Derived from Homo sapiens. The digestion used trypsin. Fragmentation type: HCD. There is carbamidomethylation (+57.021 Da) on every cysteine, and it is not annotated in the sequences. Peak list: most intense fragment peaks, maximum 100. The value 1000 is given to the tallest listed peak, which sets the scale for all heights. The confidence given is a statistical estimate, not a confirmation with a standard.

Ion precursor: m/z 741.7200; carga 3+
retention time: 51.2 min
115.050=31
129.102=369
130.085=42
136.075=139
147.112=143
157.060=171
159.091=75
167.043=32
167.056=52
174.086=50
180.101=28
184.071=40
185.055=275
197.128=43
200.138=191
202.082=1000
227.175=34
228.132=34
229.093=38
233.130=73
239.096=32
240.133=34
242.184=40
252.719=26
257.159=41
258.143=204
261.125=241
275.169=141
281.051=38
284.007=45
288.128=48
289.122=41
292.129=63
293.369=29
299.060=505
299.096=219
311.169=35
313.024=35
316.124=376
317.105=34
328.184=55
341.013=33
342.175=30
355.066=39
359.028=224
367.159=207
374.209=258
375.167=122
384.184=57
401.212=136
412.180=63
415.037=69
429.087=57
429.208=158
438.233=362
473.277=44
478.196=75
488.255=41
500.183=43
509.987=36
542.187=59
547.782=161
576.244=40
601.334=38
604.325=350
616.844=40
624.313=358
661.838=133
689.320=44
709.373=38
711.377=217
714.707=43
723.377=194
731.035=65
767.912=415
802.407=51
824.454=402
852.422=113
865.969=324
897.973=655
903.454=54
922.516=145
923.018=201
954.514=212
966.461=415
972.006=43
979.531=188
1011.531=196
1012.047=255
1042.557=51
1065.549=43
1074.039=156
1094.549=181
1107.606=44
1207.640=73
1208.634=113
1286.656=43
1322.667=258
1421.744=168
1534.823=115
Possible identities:
1. SNNIM(ox)ILVDLKNEVWYQK: 99%
Elemental formula: C100H159N25O30S
Theoretical neutral mass: 2222.1405 Da
Observed mass: 2222.138 Da
Annotated peaks:
- 147.112: y1
- 275.169: y2
- 438.233: y3
- 624.313: y4
- 723.377: y5
- 852.422: y6
- 966.461: y7
- 1094.549: y8
- 547.782: y8(2+)
- 1207.640: y9
- 604.325: y9(2+)
- 1322.667: y10
- 661.838: y10(2+)
- 1421.744: y11
- 711.377: y11(2+)
- 1534.823: y12
- 767.912: y12(2+)
- 824.454: y13(2+)
- 897.973: y14(2+)
- 954.514: y15(2+)
- 1011.531: y16(2+)
- 202.082: b2
- 316.124: b3
- 429.208: b4
- 576.244: b5
- 689.320: b6
- 802.407: b7
- 129.102: y1-H2O
- 130.085: y1-NH3
- 257.159: y2-H2O
- 258.143: y2-NH3
- 865.969: y14-CH4SO(2+)
- 922.516: y15-CH4SO(2+)
- 979.531: y16-CH4SO(2+)
- 184.071: b2-H2O
- 185.055: b2-NH3
- 299.096: b3-NH3
- 412.180: b4-NH3
- 174.086: a2
- 288.128: a3
- 401.212: a4
- 200.138: int. NI-CO
- 227.175: int. IL
- 228.132: int. NI
- 229.093: int. NN
- 233.130: int. IM(ox)-CO
- 242.184: int. LK
- 261.125: int. IM(ox)
- 292.129: int. YQ
- 328.184: int. LVD
- 342.175: int. NNI
- 374.209: int. IM(ox)I
- 375.167: int. NIM(ox)
- 473.277: int. M(ox)ILV
- 488.255: int. NIM(ox)I
- 136.075: Y immonium
- 159.091: W immonium
- 923.018: y15-CH4SO(2+)+i